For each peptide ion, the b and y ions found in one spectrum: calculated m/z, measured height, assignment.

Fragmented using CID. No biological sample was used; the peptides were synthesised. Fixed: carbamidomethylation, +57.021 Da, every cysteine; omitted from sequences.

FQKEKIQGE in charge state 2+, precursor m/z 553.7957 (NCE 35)
205.082 4 y2
267.140 11 b4++
276.134 46 b2
333.140 5 y3
404.229 5 b3
416.232 18 y7++
446.225 5 y4
451.758 21 b7++
480.261 18 y8++
533.272 14 b4
574.320 14 y5
661.367 9 b5
703.362 37 y6
774.451 16 b6
831.457 100 y7
902.509 7 b7

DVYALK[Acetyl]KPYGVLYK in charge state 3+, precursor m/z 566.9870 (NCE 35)
215.103 8 b2
378.166 5 b3
420.237 4 y7++
430.747 3 b7++
449.203 6 b4
484.284 5 y8++
560.805 2 b9++
625.879 18 y10++
661.398 27 y11++
732.393 3 b6
742.929 100 y12++
839.466 6 y7

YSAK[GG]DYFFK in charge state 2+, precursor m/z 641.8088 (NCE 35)
251.103 8 b2
294.181 13 y2
441.250 17 y3
481.243 7 y6++
516.761 100 y7++
560.277 36 y8++
564.278 20 b4
604.313 36 y4
679.305 20 b5
719.340 47 y5
842.368 11 b6
961.478 27 y6
989.436 16 b7
1032.515 32 y7
1119.547 11 y8
1136.505 17 b8

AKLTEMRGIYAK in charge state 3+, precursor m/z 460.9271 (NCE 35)
200.139 5 b2
313.223 2 b3
419.734 24 y7++
484.255 2 y8++
534.779 21 y9++
543.314 4 b5
582.316 3 b10++
591.321 100 y10++
617.834 5 b11++
655.368 2 y11++